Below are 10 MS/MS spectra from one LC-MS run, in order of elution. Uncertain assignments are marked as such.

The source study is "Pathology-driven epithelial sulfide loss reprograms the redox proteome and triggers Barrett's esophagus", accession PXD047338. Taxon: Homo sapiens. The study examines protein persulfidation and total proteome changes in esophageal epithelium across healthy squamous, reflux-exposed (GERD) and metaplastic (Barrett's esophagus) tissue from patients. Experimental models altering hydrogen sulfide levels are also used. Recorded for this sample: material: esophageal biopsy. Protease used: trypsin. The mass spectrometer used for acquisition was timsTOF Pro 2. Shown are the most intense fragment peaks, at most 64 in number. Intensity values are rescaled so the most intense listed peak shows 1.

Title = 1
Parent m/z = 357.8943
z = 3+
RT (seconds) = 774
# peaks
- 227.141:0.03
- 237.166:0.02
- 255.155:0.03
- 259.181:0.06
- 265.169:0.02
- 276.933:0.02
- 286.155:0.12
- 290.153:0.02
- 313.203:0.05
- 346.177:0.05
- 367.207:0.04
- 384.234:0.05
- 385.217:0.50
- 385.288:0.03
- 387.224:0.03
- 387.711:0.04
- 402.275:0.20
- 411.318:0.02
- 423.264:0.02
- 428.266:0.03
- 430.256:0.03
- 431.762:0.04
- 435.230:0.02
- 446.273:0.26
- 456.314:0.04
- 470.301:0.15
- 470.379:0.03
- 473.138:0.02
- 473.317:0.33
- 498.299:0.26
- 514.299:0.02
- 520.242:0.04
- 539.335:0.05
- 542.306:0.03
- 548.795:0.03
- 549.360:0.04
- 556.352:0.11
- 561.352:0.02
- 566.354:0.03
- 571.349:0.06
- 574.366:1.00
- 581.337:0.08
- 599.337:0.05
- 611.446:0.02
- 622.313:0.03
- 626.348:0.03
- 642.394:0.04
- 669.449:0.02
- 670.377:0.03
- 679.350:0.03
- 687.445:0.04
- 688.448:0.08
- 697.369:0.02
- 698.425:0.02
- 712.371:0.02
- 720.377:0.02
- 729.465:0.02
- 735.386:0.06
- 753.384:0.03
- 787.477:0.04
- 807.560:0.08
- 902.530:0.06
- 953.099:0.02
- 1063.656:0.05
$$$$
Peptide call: REVITAVRK, 0.99
Monoisotopic mass: 1070.6560 Da | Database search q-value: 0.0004 | Order not shown by the fragments: R1-E2, V7-K9
What each peak is: 574.366 y5 | 385.217 b3 | 473.317 y4 | 498.299 b4 | 402.275 y3 | 286.155 b2 | 556.352 y5-18 | 581.337 b5-18 | 571.349 a5 | 599.337 b5 | 642.394 a6 | 687.445 y6 | 367.207 b3-18 | 670.377 b6 | 237.166 y4(2+) | 669.449 y6-18

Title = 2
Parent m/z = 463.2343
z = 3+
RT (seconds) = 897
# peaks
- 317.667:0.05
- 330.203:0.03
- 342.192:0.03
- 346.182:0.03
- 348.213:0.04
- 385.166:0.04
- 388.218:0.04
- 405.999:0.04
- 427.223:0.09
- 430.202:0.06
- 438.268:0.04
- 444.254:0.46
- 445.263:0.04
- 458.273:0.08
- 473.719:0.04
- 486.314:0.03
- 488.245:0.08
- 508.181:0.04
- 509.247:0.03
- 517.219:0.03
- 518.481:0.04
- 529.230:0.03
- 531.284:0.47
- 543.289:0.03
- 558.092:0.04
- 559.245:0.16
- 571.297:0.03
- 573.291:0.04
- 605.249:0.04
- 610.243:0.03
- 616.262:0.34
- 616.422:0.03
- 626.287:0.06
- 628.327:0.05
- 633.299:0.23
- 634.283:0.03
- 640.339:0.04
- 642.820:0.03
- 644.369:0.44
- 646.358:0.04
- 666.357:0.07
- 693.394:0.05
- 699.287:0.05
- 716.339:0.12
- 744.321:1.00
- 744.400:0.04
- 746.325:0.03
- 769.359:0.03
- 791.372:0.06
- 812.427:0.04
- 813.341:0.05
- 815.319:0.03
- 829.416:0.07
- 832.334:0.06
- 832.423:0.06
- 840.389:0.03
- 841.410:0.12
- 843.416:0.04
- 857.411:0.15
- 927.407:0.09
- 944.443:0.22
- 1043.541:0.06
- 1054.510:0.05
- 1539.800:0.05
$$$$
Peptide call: ARSDEGQLSPATR, 0.99
Monoisotopic mass: 1386.6852 Da | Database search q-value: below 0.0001 | Order not shown by the fragments: A1-D4, P10-R13
What each peak is: 744.321 b7 | 531.284 y5 | 444.254 y4 | 644.369 y6 | 616.262 b6 | 944.443 b9 | 559.245 b5 | 857.411 b8 | 427.223 y4-17 | 927.407 b9-17 | 829.416 a8 | 430.202 b4 | 812.427 y8-17 | 840.389 b8-17

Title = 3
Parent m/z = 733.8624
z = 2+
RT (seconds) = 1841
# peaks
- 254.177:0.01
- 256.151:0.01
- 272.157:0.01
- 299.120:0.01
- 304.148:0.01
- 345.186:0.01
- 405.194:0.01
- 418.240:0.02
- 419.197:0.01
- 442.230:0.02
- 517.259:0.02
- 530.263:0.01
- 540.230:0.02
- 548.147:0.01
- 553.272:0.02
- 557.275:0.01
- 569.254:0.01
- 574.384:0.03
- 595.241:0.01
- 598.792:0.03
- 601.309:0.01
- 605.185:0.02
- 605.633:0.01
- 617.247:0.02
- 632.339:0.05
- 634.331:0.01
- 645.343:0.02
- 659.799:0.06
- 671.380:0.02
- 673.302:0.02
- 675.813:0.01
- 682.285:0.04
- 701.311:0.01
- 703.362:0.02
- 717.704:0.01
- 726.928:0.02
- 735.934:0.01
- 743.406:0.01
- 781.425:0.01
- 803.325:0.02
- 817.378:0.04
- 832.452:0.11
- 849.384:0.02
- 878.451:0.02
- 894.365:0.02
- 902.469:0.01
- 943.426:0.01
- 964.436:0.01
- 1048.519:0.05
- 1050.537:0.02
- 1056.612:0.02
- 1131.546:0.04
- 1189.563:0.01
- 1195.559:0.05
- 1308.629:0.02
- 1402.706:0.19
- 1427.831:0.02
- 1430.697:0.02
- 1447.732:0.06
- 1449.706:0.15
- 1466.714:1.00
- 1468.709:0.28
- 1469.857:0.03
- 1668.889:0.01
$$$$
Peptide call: GTIM(+15.99)DTTVDVDKR, 0.90
Monoisotopic mass: 1465.7083 Da | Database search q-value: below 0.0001 | Order not shown by the fragments: G1-T2, D5-T6, T7-V8, D9-V10, D11-R13
What each peak is: 1466.714 precursor | 832.452 y7 | 632.339 y5 | 1195.559 y10 | 1048.519 y9 | 817.378 b8-18 | 418.240 y3 | 1308.629 y11 | 419.197 b4 | 272.157 b3

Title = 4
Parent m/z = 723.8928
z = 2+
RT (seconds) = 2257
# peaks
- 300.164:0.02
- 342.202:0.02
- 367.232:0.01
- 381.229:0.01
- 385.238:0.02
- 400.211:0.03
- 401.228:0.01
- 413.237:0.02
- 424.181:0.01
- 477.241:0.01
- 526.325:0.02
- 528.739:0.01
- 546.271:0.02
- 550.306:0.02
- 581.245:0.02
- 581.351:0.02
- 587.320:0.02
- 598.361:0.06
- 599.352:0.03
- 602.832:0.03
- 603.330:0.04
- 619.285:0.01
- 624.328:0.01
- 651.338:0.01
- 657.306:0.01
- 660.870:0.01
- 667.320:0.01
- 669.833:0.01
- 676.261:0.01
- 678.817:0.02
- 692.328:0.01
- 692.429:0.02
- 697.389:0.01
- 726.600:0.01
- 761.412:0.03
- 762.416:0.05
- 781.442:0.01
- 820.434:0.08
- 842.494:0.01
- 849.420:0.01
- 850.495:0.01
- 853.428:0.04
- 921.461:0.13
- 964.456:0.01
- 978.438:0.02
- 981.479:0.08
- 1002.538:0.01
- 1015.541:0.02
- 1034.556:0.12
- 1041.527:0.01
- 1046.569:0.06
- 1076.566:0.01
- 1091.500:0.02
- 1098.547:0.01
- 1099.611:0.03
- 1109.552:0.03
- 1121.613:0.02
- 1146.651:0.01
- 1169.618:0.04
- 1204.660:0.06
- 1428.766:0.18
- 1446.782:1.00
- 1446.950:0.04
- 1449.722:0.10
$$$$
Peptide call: EIGILTTNKNTSR, 0.90
Monoisotopic mass: 1445.7838 Da | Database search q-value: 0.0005 | Order not shown by the fragments: E1-I2, G3-I4, T7-K9, N10-R13
What each peak is: 1446.782 precursor | 921.461 y8 | 1034.556 y9 | 820.434 y7 | 1204.660 y11 | 602.832 y11(2+) | 587.320 y5-18 | 526.325 b5 | 413.237 b4 | 477.241 y4

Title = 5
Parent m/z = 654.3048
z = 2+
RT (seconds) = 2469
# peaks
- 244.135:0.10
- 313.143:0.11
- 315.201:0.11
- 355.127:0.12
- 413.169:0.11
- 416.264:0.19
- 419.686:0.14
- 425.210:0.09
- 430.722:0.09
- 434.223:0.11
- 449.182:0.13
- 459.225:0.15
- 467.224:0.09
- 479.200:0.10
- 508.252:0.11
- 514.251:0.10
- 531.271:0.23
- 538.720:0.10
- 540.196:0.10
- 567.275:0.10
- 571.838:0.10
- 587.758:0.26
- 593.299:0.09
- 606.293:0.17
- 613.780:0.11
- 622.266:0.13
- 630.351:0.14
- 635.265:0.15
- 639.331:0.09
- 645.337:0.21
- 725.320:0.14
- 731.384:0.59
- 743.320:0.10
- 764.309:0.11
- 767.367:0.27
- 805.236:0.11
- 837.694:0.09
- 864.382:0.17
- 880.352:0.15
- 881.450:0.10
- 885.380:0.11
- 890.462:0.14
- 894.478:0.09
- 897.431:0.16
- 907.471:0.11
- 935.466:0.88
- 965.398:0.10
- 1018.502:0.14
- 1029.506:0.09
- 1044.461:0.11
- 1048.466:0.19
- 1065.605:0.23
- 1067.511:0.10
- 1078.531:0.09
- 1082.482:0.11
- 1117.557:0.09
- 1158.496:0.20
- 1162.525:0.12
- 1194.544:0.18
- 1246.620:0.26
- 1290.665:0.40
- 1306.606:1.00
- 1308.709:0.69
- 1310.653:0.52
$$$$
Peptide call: EGGEGFTVDTPAK, 0.90
Monoisotopic mass: 1306.6041 Da | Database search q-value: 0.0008 | Order not shown by the fragments: E1-E4, G5-F6, D9-T10, P11-K13
What each peak is: 935.466 y9 | 731.384 y7 | 531.271 y5 | 630.351 y6 | 355.127 b4-18 | 315.201 y3 | 514.251 y5-17 | 430.722 y8-18(2+)

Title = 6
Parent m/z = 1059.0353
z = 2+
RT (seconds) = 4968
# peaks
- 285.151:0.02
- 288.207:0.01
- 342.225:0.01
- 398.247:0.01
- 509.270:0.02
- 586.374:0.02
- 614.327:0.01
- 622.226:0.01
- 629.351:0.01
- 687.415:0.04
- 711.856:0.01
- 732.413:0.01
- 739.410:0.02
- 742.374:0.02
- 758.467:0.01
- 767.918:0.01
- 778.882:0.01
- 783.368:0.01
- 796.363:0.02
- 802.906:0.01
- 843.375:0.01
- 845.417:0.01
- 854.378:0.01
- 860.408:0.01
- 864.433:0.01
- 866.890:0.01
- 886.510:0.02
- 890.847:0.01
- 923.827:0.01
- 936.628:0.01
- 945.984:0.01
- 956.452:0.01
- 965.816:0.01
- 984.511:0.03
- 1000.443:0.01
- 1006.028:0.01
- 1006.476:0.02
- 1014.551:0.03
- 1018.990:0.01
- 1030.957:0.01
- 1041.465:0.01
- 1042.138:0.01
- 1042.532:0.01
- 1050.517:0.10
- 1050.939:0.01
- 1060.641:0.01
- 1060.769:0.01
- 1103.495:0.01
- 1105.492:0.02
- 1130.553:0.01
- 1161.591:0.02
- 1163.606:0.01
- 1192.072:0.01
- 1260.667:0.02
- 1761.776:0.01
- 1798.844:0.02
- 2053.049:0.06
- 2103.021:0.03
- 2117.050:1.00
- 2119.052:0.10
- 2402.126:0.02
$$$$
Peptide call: NLGIESQDVM(+15.99)QQATNAILR, 0.99
Monoisotopic mass: 2116.0583 Da | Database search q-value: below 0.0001 | Order not shown by the fragments: N1-G3, E5-Q7, N15-I17, L18-R19
What each peak is: 2117.050 precursor | 1050.517 precursor-17(2+) | 687.415 y6 | 1014.551 y9 | 742.374 b7 | 586.374 y5 | 886.510 y8 | 1161.591 y10 | 1260.667 y11 | 285.151 b3 | 509.270 b5-18 | 956.452 b9 | 288.207 y2 | 398.247 b4 | 758.467 y7 | 1103.495 b10 | 860.408 y15(2+)

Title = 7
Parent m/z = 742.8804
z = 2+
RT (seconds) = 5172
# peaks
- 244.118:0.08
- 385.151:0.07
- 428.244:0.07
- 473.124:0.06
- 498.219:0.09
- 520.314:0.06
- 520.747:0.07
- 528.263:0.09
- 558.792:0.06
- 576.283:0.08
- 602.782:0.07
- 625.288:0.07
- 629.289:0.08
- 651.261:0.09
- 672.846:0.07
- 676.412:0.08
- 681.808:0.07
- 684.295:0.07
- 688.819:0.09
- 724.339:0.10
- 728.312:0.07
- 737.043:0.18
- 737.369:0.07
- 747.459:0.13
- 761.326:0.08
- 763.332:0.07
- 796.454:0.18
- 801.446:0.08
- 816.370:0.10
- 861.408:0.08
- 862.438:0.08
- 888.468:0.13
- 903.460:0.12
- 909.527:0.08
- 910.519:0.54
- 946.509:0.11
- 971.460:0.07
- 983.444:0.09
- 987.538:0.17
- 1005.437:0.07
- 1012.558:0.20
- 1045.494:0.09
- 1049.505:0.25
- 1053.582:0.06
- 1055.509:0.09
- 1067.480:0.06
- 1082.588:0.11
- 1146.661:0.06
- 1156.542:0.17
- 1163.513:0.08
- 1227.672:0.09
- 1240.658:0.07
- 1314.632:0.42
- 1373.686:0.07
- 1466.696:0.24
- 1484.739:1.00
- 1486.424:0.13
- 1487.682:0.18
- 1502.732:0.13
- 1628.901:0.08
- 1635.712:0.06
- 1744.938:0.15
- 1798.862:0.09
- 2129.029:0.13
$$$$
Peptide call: LGPDDVSVDIDAIR, 0.90
Monoisotopic mass: 1483.7518 Da | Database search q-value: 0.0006 | Order not shown by the fragments: L1-G2, P3-D5, V8-R14
What each peak is: 1484.739 precursor | 1314.632 y12 | 987.538 y9 | 888.468 y8 | 498.219 b5 | 801.446 y7

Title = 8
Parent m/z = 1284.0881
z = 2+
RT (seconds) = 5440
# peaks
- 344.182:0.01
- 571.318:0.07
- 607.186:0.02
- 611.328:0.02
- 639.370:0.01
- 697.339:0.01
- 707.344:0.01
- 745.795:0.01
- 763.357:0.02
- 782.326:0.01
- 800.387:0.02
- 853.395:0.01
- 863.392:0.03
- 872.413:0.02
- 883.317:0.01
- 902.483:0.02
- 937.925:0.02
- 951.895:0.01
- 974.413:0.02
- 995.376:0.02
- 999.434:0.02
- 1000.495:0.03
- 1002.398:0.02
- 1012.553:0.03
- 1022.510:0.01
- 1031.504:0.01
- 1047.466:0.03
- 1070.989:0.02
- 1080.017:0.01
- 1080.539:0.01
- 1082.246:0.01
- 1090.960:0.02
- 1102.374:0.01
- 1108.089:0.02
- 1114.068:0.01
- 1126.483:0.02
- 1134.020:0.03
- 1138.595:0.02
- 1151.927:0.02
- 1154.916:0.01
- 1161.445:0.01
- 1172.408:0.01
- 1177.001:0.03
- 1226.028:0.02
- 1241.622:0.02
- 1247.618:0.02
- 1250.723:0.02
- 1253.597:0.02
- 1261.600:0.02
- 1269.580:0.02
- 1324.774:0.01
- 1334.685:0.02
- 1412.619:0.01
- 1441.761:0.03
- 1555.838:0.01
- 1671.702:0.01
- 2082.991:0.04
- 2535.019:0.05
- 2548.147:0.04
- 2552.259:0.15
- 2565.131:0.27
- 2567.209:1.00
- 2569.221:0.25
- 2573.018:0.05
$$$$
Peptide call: DSSSM(+15.99)M(+15.99)QTLLTVTQNVEVPETPK, 0.60
What each peak is: 2567.209 precursor | 571.318 y5 | 1441.761 y13 | 1241.622 y11 | 1126.483 b10 | 995.376 b9-18

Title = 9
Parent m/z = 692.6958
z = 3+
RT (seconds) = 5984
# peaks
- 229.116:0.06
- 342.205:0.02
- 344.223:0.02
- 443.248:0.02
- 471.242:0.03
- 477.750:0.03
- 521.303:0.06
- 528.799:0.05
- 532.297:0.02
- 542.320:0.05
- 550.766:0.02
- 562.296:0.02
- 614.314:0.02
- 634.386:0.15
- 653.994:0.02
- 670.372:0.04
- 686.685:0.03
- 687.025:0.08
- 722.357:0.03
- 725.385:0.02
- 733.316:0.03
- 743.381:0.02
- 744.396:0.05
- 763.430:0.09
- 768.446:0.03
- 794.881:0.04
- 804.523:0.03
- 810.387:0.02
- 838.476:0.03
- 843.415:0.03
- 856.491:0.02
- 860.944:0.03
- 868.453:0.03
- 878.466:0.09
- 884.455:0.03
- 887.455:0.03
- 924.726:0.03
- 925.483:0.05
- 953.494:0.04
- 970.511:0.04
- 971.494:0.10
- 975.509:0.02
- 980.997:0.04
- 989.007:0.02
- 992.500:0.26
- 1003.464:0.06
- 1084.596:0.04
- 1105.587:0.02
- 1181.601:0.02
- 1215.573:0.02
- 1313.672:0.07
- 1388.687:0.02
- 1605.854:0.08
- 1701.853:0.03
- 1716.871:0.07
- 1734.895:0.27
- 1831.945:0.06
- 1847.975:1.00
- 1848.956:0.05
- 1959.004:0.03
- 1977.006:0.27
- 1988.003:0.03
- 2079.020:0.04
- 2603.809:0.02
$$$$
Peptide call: VELEAKVDSLNDEINFLK, 0.99
Monoisotopic mass: 2075.0787 Da | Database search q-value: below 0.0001 | Order not shown by the fragments: A5-K6, V7-D8, N15-K18
What each peak is: 1847.975 y16 | 1977.006 y17 | 1734.895 y15 | 992.500 y8 | 634.386 y5 | 971.494 b9 | 763.430 y6 | 878.466 y7 | 1605.854 y14 | 687.025 precursor-17(3+) | 1716.871 y15-18 | 1313.672 b12 | 521.303 y4 | 229.116 b2 | 953.494 b9-18 | 1084.596 b10 | 670.372 b6 | 471.242 b4 | 1959.004 y17-18 | 477.750 b9-17(2+) | 686.685 precursor-18(3+) | 884.455 b8 | 443.248 a4 | 342.205 b3 | 989.007 y17(2+) | 1181.601 b11-17 | 1105.587 y9 | 1388.687 y12-18

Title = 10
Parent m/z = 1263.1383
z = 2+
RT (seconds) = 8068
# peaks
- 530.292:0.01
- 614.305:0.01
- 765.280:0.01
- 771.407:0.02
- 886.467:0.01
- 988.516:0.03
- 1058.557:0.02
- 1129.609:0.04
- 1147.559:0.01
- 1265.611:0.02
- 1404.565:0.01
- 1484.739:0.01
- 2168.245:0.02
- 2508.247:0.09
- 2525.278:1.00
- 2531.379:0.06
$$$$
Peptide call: LEEGEVNVLDNLAAATDQLVQQR, 0.60
What each peak is: 2525.278 precursor | 1129.609 y10 | 1058.557 y9 | 886.467 y7